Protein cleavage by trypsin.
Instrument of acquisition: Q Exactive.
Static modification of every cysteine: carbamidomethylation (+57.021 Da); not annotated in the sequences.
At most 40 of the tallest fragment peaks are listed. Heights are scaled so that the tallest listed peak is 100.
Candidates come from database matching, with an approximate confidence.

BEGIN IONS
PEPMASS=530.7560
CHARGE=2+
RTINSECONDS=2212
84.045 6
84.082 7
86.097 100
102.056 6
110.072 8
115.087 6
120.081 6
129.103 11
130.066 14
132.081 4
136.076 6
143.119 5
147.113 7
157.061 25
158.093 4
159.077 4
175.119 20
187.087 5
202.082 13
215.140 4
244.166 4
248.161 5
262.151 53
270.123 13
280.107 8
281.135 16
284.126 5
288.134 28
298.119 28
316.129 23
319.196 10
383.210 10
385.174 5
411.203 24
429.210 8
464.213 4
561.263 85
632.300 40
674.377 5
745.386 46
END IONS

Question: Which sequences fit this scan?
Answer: EWLAPSDSR
Confidence: near certain

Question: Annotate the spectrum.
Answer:
imm. E-H2O 84.05
imm. L/I 86.10
a1 102.06
y1-NH3 158.09
y1 175.12
y2 262.15
y5++ 281.14
a2 288.13
b2-H2O 298.12
b2 316.13
b3-H2O 411.20
b3 429.21
y4 464.21
y5 561.26
y6 632.30
y7 745.39

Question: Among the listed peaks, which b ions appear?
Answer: b2 and b3.

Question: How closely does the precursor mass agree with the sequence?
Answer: theoretical_mz=530.7565; error=-1.0 ppm.

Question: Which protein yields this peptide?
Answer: Catalase-peroxidase (katG, A1B4Z0), residues 195 to 203.

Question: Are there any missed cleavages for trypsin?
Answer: Zero missed sites.